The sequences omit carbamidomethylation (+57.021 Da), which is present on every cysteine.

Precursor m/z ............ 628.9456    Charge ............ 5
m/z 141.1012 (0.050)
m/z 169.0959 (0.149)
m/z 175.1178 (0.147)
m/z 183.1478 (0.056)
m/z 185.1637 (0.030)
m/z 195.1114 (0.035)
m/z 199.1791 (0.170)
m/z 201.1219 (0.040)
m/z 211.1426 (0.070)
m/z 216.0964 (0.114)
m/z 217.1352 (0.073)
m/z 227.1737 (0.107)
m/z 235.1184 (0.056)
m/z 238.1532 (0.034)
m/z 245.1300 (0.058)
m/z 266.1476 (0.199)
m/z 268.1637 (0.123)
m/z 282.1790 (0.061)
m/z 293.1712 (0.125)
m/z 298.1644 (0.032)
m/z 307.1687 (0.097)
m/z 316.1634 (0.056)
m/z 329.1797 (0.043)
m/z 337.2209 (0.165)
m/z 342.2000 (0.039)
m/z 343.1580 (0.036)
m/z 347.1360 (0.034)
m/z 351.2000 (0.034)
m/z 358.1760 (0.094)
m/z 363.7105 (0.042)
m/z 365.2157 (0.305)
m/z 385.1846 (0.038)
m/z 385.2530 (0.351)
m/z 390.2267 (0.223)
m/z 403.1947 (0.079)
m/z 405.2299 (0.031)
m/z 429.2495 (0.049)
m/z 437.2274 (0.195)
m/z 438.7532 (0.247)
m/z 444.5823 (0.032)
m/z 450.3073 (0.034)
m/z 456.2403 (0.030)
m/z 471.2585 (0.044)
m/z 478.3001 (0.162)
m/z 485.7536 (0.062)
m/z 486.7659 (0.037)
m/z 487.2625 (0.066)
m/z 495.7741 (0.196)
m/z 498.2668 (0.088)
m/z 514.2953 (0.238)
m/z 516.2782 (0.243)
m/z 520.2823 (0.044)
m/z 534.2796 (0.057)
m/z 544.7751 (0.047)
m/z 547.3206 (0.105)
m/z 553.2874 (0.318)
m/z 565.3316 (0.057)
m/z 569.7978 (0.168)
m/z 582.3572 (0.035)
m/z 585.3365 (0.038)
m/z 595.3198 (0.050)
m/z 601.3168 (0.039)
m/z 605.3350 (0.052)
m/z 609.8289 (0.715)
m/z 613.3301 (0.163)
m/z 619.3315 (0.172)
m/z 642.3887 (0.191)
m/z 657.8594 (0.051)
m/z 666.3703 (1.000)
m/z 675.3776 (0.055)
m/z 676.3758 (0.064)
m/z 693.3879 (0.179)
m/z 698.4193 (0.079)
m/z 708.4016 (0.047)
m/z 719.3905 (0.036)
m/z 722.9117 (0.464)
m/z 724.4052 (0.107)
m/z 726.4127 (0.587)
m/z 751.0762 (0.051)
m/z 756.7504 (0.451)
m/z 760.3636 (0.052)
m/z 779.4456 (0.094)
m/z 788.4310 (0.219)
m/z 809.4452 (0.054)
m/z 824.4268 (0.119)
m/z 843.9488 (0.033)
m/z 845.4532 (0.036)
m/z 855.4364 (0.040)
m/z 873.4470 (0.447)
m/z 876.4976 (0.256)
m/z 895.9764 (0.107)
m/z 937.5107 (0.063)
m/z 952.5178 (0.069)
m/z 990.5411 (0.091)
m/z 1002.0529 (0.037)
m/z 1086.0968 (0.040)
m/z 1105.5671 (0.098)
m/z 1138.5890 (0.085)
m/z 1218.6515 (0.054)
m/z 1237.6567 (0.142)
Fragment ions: internal-PA-CO 141.10, internal-PA 169.10, y1+ 175.12, a2+ 183.15, internal-PP 195.11, internal-LL-CO 199.18, internal-IS 201.12, b2+ 211.14, internal-SQ 216.10, internal-ML-CO 217.14, internal-LL 227.17, internal-PH 235.12, internal-ML 245.13, internal-PPA 266.15, internal-PAV 268.16, b3+ 282.18, internal-ISQ 329.18, internal-LLD 342.20, internal-LDN 343.16, internal-SQM 347.14, internal-PLM[Oxidation] 358.18, internal-PPAV 365.22, y3+ 385.25, y6++ 390.23, internal-AFSP 403.19, b4+ 429.25, y7++ 438.75, y11+++ 444.58, internal-LLDN 456.24, internal-PPAVI 478.30, y8-H2O++ 486.77, y8-NH3++ 487.26, y8++ 495.77, b5-H2O+ 498.27, y4+ 514.30, b5+ 516.28, y9-NH3++ 544.78, y9++ 553.29, internal-PPAVIS 565.33, a6+ 585.34, b6-H2O+ 595.32, y10-NH3++ 601.32, y10++ 609.83, b6+ 613.33, y5+ 642.39, y11-NH3++ 657.86, y11++ 666.37, a7+ 698.42, b7-H2O+ 708.40, y12++ 722.91, y19+++ 724.41, b7+ 726.41, y20+++ 756.75, y6+ 779.45, y13++ 788.43, b8-CH4SO+ 809.45, y14-NH3++ 843.95, a8+ 845.45, b8-H2O+ 855.44, b8+ 873.45, y7+ 876.50, y15++ 895.98, y16++ 952.52, y8+ 990.54, y17++ 1002.05, y19++ 1086.10, y9+ 1105.57, b11+ 1138.59, y10+ 1218.65, b12+ 1237.66
ID: PLAFSPLM[Oxidation]PPAVISQMLLLDNPHKEPIR [55%]; or LPAFSPLM[Oxidation]PPAVISQMLLLDNPHKEPIR [20%]
Precursor neutral mass: 3139.692 Da

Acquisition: Sample source (organism): Homo sapiens. Cleavage enzyme: trypsin. The method of fragmentation was HCD.